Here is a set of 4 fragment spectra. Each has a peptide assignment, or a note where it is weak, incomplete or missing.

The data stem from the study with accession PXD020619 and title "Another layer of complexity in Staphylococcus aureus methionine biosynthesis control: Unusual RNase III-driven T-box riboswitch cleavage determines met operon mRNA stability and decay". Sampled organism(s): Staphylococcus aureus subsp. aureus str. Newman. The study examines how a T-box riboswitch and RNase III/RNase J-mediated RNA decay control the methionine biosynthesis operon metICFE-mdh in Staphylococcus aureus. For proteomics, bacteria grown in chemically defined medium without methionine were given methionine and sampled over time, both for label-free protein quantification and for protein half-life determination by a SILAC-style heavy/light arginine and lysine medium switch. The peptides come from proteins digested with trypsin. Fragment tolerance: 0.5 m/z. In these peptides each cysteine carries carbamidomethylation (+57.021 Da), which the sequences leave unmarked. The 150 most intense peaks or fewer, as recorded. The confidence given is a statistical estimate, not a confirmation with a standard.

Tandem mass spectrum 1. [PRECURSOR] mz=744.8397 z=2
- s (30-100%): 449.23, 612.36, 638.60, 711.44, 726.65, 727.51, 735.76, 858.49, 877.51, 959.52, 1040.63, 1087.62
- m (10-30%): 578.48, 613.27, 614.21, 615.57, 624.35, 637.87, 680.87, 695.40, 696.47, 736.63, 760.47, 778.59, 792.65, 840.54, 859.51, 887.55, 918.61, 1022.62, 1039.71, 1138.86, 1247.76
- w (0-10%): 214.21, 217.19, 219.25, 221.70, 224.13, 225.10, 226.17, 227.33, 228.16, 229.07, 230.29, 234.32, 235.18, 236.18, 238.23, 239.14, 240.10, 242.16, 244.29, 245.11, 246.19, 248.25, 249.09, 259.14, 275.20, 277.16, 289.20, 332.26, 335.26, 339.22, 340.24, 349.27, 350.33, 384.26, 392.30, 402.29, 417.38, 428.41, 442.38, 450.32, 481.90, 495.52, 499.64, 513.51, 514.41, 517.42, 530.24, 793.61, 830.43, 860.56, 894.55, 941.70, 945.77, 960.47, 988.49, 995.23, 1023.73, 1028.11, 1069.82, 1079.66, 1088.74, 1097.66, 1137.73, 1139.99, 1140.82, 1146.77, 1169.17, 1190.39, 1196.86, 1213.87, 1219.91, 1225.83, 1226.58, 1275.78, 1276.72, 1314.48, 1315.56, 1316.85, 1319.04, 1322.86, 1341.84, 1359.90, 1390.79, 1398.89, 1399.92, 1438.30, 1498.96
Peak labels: no assignments
Proposed sequence: unidentified
Precursor neutral mass: 1487.665 Da

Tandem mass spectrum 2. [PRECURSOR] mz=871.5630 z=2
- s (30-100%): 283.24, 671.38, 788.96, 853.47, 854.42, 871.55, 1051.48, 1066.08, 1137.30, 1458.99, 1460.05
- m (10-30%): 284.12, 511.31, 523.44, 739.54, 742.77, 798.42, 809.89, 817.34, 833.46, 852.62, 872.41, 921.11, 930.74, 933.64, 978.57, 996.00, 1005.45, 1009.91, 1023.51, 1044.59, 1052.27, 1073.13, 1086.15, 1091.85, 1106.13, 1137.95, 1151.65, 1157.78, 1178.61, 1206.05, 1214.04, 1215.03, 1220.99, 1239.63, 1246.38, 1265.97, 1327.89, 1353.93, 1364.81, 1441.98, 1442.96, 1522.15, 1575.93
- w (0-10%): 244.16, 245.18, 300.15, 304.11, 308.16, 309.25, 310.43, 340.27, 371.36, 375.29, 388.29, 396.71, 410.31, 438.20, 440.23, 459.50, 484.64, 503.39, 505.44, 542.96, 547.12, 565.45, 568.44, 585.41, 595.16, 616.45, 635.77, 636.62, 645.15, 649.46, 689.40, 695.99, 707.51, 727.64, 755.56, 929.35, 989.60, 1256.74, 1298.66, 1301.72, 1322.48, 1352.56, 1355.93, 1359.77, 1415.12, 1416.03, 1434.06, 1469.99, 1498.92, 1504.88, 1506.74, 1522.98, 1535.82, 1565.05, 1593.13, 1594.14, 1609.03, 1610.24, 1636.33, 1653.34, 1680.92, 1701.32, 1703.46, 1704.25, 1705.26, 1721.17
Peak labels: no assignments
Proposed sequence: no reliable match
Precursor neutral mass: 1741.111 Da

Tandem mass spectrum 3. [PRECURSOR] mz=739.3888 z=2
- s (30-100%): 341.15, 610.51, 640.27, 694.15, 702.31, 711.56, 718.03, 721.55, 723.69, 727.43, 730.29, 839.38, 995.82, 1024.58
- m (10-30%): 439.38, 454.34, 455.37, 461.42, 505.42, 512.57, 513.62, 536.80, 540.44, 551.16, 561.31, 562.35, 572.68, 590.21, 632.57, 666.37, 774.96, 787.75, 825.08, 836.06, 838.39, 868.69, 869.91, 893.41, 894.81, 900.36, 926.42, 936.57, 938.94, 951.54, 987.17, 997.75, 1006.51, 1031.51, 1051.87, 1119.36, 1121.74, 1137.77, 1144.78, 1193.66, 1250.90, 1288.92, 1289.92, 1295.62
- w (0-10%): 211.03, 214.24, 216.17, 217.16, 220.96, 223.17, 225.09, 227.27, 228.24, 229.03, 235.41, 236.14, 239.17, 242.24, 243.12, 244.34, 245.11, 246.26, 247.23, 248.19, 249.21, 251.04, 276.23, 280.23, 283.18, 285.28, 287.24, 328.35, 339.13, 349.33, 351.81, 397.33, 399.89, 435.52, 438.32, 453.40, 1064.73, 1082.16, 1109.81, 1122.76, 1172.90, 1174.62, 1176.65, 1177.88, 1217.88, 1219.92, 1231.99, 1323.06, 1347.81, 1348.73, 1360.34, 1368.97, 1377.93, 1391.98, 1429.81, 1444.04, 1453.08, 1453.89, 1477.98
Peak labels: no assignments
Proposed sequence: no reliable match
Precursor neutral mass: 1476.763 Da

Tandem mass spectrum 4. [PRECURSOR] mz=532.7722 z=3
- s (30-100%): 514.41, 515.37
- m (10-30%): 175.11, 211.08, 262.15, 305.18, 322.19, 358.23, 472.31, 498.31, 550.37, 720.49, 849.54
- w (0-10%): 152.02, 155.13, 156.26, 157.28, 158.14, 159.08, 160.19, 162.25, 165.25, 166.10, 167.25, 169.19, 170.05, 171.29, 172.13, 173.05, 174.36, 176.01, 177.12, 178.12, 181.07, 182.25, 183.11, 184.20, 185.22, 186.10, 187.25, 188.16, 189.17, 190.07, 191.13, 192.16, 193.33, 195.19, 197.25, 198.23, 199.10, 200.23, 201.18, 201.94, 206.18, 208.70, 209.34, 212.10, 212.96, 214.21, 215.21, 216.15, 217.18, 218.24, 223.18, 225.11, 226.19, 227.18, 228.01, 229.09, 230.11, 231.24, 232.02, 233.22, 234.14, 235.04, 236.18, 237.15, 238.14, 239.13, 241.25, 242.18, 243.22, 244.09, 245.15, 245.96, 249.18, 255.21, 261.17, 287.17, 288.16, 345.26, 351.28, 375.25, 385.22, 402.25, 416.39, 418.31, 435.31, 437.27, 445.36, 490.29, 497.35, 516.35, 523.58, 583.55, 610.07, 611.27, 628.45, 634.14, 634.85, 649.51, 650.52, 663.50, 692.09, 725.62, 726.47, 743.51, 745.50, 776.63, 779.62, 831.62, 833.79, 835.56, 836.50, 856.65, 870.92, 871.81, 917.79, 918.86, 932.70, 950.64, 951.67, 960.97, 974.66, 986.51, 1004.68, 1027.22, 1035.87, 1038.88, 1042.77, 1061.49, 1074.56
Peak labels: no assignments
Proposed sequence: not identified
Precursor neutral mass: 1595.295 Da